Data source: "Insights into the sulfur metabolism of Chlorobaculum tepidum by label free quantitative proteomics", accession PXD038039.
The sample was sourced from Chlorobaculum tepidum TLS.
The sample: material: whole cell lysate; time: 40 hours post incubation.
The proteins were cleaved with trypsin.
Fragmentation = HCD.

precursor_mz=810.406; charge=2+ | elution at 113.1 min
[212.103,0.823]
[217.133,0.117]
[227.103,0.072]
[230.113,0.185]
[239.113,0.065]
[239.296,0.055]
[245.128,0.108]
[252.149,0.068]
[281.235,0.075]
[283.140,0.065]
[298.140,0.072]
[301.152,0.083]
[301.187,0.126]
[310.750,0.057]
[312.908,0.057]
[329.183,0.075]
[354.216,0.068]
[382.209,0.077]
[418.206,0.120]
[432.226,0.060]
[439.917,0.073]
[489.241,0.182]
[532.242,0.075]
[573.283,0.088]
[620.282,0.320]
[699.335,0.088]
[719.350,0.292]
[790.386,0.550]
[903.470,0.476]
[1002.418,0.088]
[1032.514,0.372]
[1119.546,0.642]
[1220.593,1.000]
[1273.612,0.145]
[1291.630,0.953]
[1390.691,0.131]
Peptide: GTAVATSELAVMAGADR
Assignment confidence: very high, 99%
Runners-up: -
Theoretical neutral mass: 1618.7985 Da
Backbone bonds with an ion: 11 of 16
Neutral mass: 1618.797 Da
Order taken from the database: G1-A3, G14-R17
Fragment assignments:
212.103: b3-H2O+
230.113: b3+
301.187: a4+
329.183: b4+
382.209: b5-H2O+
418.206: y4+
489.241: y5+
620.282: y6+
699.335: b8-H2O+
719.350: y7+
790.386: y8+
903.470: y9+
1032.514: y10+
1119.546: y11+
1220.593: y12+
1273.612: y13-H2O+
1291.630: y13+
1390.691: y14+